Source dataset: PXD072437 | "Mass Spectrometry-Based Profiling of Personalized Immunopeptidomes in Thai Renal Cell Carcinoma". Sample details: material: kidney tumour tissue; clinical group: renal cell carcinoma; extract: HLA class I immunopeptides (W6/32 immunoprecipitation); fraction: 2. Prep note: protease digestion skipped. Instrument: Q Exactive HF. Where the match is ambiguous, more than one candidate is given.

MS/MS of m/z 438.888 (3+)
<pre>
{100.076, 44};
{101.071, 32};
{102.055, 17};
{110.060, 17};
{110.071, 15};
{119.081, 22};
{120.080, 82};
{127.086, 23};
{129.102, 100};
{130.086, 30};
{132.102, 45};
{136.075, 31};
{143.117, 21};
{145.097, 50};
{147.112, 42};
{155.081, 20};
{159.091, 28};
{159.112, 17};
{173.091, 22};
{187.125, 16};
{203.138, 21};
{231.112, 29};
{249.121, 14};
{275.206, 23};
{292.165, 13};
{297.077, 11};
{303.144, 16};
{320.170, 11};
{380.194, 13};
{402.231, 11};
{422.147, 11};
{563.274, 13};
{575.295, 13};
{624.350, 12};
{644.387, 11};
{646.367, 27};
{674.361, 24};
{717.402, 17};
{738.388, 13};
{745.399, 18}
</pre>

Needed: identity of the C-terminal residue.
Lysine, symbol K.

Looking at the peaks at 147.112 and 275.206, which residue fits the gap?
A difference of 128.094 is observed; it matches lysine (K), residue mass 128.095.

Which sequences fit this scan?
ATQFENWYKK
Probability correct: 0.99

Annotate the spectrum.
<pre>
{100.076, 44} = unassigned;
{101.071, 32} = imm. Q;
{102.055, 17} = imm. E;
{110.060, 17} = unassigned;
{110.071, 15} = unassigned;
{119.081, 22} = unassigned;
{120.080, 82} = imm. F;
{127.086, 23} = unassigned;
{129.102, 100} = y(1)-H2O;
{130.086, 30} = y(1)-NH3;
{132.102, 45} = unassigned;
{136.075, 31} = imm. Y;
{143.117, 21} = unassigned;
{145.097, 50} = a(2);
{147.112, 42} = y(1);
{155.081, 20} = b(2)-H2O;
{159.091, 28} = imm. W;
{159.112, 17} = unassigned;
{173.091, 22} = b(2);
{187.125, 16} = unassigned;
{203.138, 21} = unassigned;
{231.112, 29} = unassigned;
{249.121, 14} = unassigned;
{275.206, 23} = y(2);
{292.165, 13} = unassigned;
{297.077, 11} = unassigned;
{303.144, 16} = unassigned;
{320.170, 11} = unassigned;
{380.194, 13} = unassigned;
{402.231, 11} = unassigned;
{422.147, 11} = unassigned;
{563.274, 13} = y(8)-NH3++;
{575.295, 13} = unassigned;
{624.350, 12} = y(4);
{644.387, 11} = unassigned;
{646.367, 27} = unassigned;
{674.361, 24} = unassigned;
{717.402, 17} = unassigned;
{738.388, 13} = y(5);
{745.399, 18} = unassigned
</pre>

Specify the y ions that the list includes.
y1, y2, y4 and y5.

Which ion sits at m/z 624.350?
The identity of the m/z 624.350 peak is y(4): the last 4 residues (WYKK), charge 1+.

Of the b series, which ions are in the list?
b2.

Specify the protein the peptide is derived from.
Beta-glucuronidase (GUSB, P08236), residues 522 to 531.